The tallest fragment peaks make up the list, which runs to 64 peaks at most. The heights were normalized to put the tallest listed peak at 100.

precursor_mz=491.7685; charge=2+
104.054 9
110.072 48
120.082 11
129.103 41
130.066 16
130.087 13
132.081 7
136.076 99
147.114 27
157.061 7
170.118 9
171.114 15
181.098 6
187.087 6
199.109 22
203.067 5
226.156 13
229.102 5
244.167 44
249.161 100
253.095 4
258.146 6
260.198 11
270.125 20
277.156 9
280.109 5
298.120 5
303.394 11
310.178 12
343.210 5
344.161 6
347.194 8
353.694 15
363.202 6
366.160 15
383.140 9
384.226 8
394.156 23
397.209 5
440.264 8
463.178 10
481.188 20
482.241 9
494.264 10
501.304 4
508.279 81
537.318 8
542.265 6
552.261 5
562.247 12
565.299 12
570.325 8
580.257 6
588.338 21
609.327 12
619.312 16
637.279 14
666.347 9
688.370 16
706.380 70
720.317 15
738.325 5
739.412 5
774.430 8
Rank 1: YIPTPTYK
Est. probability: 99%
Other possibilities: none found
Modifications: none | Chemical formula: C48H71N9O13 | Theoretical neutral mass: 981.5171 Da | Precursor error: +5.4 ppm | Protein: Probable cytochrome P450 12c1, mitochondrial (Cyp12c1, Q9VVR9)
Explained peaks: {"y(1)-H2O": 129.103, "y(1)-NH3": 130.087, "immonium Y": 136.076, "y(1)": 147.114, "int(PT-CO)": 171.114, "int(PT-H2O)": 181.098, "int(PT)": 199.109, "a(2)": 249.161, "b(2)": 277.156, "y(2)": 310.178, "y(6) 2+": 353.694, "int(PTPT)": 397.209, "y(4)": 508.279, "y(5)": 609.327, "y(6)-H2O": 688.370, "y(6)": 706.380}
Probable co-eluting peptide: EGMTAFAEK, 2+, precursor 492.23. Ions: y(3) 347.194, y(4) 494.264, y(5) 565.299, y(6) 666.347

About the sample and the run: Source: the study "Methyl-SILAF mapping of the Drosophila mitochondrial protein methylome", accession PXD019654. Sample: Drosophila melanogaster. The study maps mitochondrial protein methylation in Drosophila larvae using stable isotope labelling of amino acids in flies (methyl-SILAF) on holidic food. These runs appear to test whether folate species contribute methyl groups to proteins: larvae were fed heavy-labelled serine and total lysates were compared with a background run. The digesting enzyme was trypsin. Fragmentation was done with HCD.